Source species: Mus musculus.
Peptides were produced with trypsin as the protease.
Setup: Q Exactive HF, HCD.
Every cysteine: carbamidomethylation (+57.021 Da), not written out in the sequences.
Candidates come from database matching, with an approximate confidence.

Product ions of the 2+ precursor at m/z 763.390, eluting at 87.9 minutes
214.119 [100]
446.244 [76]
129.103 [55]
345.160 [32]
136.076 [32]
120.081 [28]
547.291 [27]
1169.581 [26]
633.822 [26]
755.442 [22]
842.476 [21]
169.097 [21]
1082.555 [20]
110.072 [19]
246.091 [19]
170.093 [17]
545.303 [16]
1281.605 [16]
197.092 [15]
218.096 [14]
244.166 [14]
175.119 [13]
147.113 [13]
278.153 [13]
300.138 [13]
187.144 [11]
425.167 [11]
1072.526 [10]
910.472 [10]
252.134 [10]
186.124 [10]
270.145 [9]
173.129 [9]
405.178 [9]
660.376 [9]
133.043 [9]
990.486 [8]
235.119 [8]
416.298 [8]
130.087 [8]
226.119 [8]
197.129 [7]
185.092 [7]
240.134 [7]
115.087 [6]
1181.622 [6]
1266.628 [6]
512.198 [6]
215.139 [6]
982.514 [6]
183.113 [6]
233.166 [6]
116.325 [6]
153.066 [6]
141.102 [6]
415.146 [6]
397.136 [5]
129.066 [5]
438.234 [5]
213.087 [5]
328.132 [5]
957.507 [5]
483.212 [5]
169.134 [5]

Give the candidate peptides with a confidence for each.
#1 VNMVTASYITPAMK | probable, 90%

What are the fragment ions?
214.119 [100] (b2)
446.244 [76] (y4)
129.103 [55] (y1-H2O)
345.160 [32] (b3)
136.076 [32] (immonium Y)
120.081 [28] (?)
547.291 [27] (y5)
1169.581 [26] (?)
633.822 [26] (?)
755.442 [22] (?)
842.476 [21] (?)
169.097 [21] (?)
1082.555 [20] (y10)
110.072 [19] (?)
246.091 [19] (?)
170.093 [17] (?)
545.303 [16] (?)
1281.605 [16] (?)
197.092 [15] (b2-NH3)
218.096 [14] (?)
244.166 [14] (?)
175.119 [13] (?)
147.113 [13] (y1)
278.153 [13] (y2)
300.138 [13] (internal PAM)
187.144 [11] (?)
425.167 [11] (?)
1072.526 [10] (?)
910.472 [10] (y8)
252.134 [10] (internal TPA-H2O)
186.124 [10] (a2)
270.145 [9] (internal TPA)
173.129 [9] (?)
405.178 [9] (?)
660.376 [9] (y6)
133.043 [9] (?)
990.486 [8] (?)
235.119 [8] (?)
416.298 [8] (?)
130.087 [8] (y1-NH3)
226.119 [8] (?)
197.129 [7] (?)
185.092 [7] (?)
240.134 [7] (?)
115.087 [6] (?)
1181.622 [6] (y11)
1266.628 [6] (?)
512.198 [6] (?)
215.139 [6] (?)
982.514 [6] (?)
183.113 [6] (?)
233.166 [6] (?)
116.325 [6] (?)
153.066 [6] (?)
141.102 [6] (?)
415.146 [6] (?)
397.136 [5] (?)
129.066 [5] (?)
438.234 [5] (?)
213.087 [5] (?)
328.132 [5] (b3-NH3)
957.507 [5] (?)
483.212 [5] (?)
169.134 [5] (?)

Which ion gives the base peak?
The ion at m/z 214.119 is b2, corresponding to the first 2 residues (VN), charge 1+.

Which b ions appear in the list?
b2 and b3.

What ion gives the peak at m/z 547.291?
At m/z 547.291: y5, corresponding to the last 5 residues (TPAMK), charge 1+.

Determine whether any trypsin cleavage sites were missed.
No missed cleavages.